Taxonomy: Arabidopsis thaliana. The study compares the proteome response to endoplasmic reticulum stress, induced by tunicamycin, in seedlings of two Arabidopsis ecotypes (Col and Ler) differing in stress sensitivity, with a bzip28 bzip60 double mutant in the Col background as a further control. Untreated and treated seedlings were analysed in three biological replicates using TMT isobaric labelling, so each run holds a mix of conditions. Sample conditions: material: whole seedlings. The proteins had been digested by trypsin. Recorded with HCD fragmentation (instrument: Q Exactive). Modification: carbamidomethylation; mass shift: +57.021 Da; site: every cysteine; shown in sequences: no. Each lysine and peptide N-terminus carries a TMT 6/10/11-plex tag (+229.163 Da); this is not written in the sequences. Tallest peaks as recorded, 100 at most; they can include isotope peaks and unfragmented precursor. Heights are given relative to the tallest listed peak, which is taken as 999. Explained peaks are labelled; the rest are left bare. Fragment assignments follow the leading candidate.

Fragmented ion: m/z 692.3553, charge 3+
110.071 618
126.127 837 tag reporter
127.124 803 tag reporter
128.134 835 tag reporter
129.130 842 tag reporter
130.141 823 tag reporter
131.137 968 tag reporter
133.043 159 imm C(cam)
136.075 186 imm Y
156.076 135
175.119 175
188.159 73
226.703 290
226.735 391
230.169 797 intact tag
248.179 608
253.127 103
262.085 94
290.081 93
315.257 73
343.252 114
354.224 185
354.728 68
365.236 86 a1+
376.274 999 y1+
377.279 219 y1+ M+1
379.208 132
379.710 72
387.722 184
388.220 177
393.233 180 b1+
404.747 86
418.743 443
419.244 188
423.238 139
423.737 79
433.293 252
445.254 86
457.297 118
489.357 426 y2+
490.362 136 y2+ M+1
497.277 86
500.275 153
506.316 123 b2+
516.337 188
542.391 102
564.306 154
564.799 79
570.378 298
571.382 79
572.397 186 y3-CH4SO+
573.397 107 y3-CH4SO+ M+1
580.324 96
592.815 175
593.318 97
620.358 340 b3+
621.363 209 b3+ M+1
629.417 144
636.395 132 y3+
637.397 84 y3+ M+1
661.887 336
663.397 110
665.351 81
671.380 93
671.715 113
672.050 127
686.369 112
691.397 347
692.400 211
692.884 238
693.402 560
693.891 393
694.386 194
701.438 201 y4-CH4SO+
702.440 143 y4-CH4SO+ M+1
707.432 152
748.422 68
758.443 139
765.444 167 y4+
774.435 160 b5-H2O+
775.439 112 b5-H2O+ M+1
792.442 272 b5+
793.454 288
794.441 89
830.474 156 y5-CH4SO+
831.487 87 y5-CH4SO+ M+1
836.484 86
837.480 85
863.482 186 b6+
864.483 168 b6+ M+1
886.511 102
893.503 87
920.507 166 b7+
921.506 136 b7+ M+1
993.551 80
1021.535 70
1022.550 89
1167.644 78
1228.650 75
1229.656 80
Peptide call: YLNATAGTCEEM[Oxidation]IK
ID confidence: 0.50
Not ruled out: YLNATAGTCEEM[Oxidation]LK (confidence 0.50)